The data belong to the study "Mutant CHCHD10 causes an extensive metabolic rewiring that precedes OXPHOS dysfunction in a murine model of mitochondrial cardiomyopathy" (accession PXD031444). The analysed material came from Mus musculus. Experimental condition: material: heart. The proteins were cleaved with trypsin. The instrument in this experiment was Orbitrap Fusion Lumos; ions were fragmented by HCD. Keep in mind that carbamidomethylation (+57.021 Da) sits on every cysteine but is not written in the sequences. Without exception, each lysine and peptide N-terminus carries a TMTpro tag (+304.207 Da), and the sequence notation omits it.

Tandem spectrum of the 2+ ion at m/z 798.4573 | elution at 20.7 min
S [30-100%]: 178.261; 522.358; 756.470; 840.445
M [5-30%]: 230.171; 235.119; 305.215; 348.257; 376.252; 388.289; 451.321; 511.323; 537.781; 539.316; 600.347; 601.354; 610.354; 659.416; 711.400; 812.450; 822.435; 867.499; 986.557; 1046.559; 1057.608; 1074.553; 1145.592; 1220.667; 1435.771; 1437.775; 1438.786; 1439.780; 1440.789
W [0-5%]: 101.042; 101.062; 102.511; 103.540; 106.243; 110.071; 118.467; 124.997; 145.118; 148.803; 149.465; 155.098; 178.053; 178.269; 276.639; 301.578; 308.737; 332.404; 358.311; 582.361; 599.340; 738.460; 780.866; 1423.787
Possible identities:
1. AYATEPHAK | confident
Molecular formula: C60[13C]14H116N14[15N]4O20 | Calculated monoisotopic mass: 1594.8964 Da | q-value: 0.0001 | Source protein: Troponin I, cardiac muscle (Tnni3, P48787) | Residues the ladder does not order: none
Annotated peaks: Imm-H = 110.071; int(PH) = 235.119; whole tag = 305.215; a1 = 348.257; b1 = 376.252; y1 = 451.321; a2 = 511.323; y2 = 522.358; b7++ = 537.781; b2 = 539.316; a3 = 582.361; b3 = 610.354; y3 = 659.416; b4 = 711.400; y4-H2O = 738.460; y4 = 756.470; a5 = 812.450; b5-H2O = 822.435; b5 = 840.445; y5-H2O = 867.499; y6 = 986.557; a7 = 1046.559; b7 = 1074.553; b8 = 1145.592; y8 = 1220.667